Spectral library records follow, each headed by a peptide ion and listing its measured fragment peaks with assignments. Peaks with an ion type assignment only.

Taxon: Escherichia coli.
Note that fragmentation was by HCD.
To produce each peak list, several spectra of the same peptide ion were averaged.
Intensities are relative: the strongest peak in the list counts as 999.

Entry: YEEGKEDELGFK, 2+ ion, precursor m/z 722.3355
120.081 353 Imm-F
129.103 605 y1-H2O
130.087 258 y1-NH3
136.076 999 Imm-Y
147.113 458 y1
186.124 133 int. GK
187.070 57 int. EG
241.081 53 int. EE-H2O
259.092 56 int. EE
265.119 955 a2
276.171 42 y2-H2O
277.154 53 y2-NH3
293.113 686 b2
294.181 187 y2
351.203 305 y3
422.156 98 b3
464.288 233 y4
511.762 123 y9^2+
567.279 379 y10-H2O^2+
576.285 290 y10^2+
593.332 149 y5
631.800 219 y11-H2O^2+
640.805 139 y11^2+
708.358 154 y6
713.327 57 parent-H2O^2+
713.827 67 parent-NH3^2+
819.388 67 y7-H2O
837.401 312 y7
851.339 47 b7
965.500 90 y8
980.378 43 b8
1022.518 345 y9
1133.548 104 y10-H2O
1151.557 318 y10
1280.597 49 y11
Est. probability: 0.99

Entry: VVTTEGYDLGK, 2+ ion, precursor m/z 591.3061
171.149 959 a2
199.144 441 b2
204.134 156 y2
317.218 247 y3
432.250 136 y4
532.768 176 y10-H2O^2+
541.771 438 y10^2+
582.792 337 parent-NH3^2+
652.330 352 y6
763.366 92 y7-H2O
781.373 280 y7
882.421 279 y8
983.467 999 y9
1082.532 90 y10
Est. probability: 0.99

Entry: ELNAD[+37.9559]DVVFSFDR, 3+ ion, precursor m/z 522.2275
102.055 158 a1
112.087 78 Imm-R-NH3
120.081 760 Imm-F
158.093 149 y1-NH3
175.119 999 y1
215.139 388 a2
225.124 60 b2-H2O
273.120 294 y2-NH3
290.146 90 y2
420.189 89 y3-NH3
437.216 187 y3
507.221 69 y4-NH3
524.247 632 y4
581.190 138 b5
671.315 674 y5
696.215 334 b6
767.292 82 a7
770.383 131 y6
777.276 77 b7-H2O
795.286 97 b7
Est. probability: 0.99